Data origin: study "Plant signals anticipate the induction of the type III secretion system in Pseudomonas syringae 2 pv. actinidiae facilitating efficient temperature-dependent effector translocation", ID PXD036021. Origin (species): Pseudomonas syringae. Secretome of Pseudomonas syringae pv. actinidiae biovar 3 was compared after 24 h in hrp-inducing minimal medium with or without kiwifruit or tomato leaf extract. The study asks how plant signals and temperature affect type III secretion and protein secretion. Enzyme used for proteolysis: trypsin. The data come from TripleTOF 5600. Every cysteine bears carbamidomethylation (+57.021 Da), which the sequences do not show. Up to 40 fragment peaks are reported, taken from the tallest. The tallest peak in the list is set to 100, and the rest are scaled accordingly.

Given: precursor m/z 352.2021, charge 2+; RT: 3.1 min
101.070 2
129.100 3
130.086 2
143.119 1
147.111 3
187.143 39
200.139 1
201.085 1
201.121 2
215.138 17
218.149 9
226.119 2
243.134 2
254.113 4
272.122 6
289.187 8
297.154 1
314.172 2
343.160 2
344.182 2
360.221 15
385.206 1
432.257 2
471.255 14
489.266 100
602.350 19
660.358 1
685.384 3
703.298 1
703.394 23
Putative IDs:
#1 TLEAAAK: 0.99
Chemical formula: C30H54N8O11 | Mass error: -2.2 ppm | Precursor neutral mass: 702.390 Da | Order taken from the database: none
Fragment annotation:
ion	m/z
y1-H2O	129.100
y1-NH3	130.086
y1	147.111
a2	187.143
y2-H2O	200.139
internal-EA	201.085
y2-NH3	201.121
b2	215.138
y2	218.149
internal-LE	243.134
internal-EAA-H2O	254.113
internal-EAA	272.122
y3	289.187
internal-LEA	314.172
internal-EAAA	343.160
b3	344.182
y4	360.221
internal-LEAA	385.206
y5-H2O	471.255
y5	489.266
y6	602.350
precursor	703.394